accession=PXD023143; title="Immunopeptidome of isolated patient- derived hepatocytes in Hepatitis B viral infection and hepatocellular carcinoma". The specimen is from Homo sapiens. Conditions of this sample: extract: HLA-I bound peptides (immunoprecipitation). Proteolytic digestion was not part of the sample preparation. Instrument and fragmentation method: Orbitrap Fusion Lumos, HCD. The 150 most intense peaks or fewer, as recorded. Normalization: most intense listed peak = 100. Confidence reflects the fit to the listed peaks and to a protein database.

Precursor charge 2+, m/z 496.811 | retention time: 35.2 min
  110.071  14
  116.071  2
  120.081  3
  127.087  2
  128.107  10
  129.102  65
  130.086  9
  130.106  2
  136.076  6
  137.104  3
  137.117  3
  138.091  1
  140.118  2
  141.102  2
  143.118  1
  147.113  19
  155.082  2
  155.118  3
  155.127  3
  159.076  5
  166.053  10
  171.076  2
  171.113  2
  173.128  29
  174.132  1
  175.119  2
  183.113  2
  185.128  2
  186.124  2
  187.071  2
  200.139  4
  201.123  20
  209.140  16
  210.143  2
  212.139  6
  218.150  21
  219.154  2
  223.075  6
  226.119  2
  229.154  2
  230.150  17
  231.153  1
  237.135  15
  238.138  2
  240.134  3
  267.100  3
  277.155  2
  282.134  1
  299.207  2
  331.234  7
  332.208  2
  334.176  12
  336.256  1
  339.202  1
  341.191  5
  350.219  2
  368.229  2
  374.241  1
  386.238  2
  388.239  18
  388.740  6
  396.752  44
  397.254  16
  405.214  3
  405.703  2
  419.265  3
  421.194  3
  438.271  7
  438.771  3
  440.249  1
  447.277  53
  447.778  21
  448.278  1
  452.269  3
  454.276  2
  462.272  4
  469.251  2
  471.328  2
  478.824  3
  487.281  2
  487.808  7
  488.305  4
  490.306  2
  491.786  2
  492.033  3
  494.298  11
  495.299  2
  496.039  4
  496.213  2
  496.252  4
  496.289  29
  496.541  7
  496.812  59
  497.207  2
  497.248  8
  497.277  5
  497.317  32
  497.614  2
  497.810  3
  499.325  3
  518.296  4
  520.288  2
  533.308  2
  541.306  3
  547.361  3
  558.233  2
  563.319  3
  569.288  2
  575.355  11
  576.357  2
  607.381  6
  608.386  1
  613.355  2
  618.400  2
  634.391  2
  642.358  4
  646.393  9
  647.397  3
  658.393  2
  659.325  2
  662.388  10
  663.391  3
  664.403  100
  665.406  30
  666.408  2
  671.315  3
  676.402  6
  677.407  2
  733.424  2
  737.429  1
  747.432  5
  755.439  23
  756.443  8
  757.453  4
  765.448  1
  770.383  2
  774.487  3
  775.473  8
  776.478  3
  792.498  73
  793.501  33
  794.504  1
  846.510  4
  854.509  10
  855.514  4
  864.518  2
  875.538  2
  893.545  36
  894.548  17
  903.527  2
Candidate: VTKGLYIAK [almost certain]
Calculated mass: 991.6066 Da
Share of listed intensity explained: 68%
Bonds covered: 8 of 8
Observed mass: 991.607 Da
Residues the ladder does not order: none
Labelled peaks:
* 147.113 = y1
* 218.150 = y2
* 331.234 = y3
* 494.298 = y4
* 607.381 = y5
* 664.403 = y6
* 792.498 = y7
* 396.752 = y7++
* 893.545 = y8
* 447.277 = y8++
* 201.123 = b2
* 386.238 = b4
* 499.325 = b5
* 662.388 = b6
* 775.473 = b7
* 388.239 = b7++
* 846.510 = b8
* 129.102 = y1-H2O
* 130.086 = y1-NH3
* 200.139 = y2-H2O
* 875.538 = y8-H2O
* 438.271 = y8-H2O++
* 183.113 = b2-H2O
* 368.229 = b4-H2O
* 173.128 = a2
* 471.328 = a5
* 634.391 = a6
* 487.808 = precursor-H2O++
* 496.812 = precursor++
* 143.118 = int GL-CO
* 171.113 = int GL
* 185.128 = int IA
* 186.124 = int KG
* 212.139 = int TK-H2O
* 230.150 = int TK
* 277.155 = int LY
* 299.207 = int KGL
* 334.176 = int GLY
* 462.272 = int KGLY
* 136.076 = imm. Y
* 130.106 = y1-H2O isotope
* 174.132 = a2 isotope
* 219.154 = y2 isotope
* 231.153 = int TK isotope
* 388.740 = b7++ isotope
* 397.254 = y7++ isotope
* 438.771 = y8-H2O++ isotope
* 447.778 = y8++ isotope
* 448.278 = y8++ 2nd isotope
* 488.305 = precursor-H2O++ isotope
* 495.299 = y4 isotope
* 608.386 = y5 isotope
* 663.391 = b6 isotope
* 665.406 = y6 isotope
* 666.408 = y6 2nd isotope
* 776.478 = b7 isotope
* 793.501 = y7 isotope
* 794.504 = y7 2nd isotope
* 894.548 = y8 isotope